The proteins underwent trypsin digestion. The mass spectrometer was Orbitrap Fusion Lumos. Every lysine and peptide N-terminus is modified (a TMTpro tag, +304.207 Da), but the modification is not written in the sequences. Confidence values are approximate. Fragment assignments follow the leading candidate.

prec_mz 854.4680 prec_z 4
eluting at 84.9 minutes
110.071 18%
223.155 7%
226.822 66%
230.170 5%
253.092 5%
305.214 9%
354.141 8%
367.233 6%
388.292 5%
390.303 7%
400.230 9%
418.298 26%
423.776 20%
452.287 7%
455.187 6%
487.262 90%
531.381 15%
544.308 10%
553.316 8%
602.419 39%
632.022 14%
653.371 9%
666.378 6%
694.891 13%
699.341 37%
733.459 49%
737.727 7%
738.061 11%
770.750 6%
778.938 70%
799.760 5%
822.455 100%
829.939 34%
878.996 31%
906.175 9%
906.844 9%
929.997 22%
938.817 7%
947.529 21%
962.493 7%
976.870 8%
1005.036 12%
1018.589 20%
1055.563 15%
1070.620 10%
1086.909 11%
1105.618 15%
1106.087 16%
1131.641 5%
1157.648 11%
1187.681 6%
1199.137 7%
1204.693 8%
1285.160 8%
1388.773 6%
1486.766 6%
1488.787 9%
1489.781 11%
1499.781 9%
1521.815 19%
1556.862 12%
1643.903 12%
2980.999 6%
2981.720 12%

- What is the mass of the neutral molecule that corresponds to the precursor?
  The m/z less the proton mass (1.00728), all multiplied by 4, is 3413.843 Da.

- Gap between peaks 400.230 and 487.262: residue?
  The match is serine (S): gap 87.032, residue mass 87.032.

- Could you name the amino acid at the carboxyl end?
  That is arginine (R).

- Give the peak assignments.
  y4 400.230
y5 487.262
y7 699.341
y8 1131.641
y10(2+) 666.378
y11 1388.773
y11(2+) 694.891
y13 1556.862
y13(2+) 778.938
y14 1643.903
y14(2+) 822.455
y15(2+) 878.996
y16(2+) 947.529
y16(3+) 632.022
y17(2+) 1005.036
y18(2+) 1055.563
y19(2+) 1106.087
y19(3+) 737.727
y20(3+) 770.750
y21(2+) 1199.137
y21(3+) 799.760
y23(2+) 1285.160
b1 418.298
b2 531.381
b3 602.419
b4 733.459
b7 1018.589
b8 1105.618
b9 1204.693
b12 1521.815
b13(2+) 829.939
b15(2+) 929.997
b21(3+) 906.175
b23(3+) 976.870
a1 390.303
internal DH 253.092
internal TDH 354.141
internal TTDH 455.187
imm(H) 110.071
tag ion 305.214
y19(3+) M+1 738.061

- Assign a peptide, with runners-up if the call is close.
  ILAMLGDSVTTDHISPAGSIKPDSPAGR
Confidence: confident, 99%

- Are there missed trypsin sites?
  The peptide contains none.

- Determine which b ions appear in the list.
  b1, b2, b3, b4, b7, b8, b9, b12, b13, b15, b21 and b23.

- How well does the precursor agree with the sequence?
  Using the theoretical m/z of 854.4691, one obtains an error of -1.3 ppm.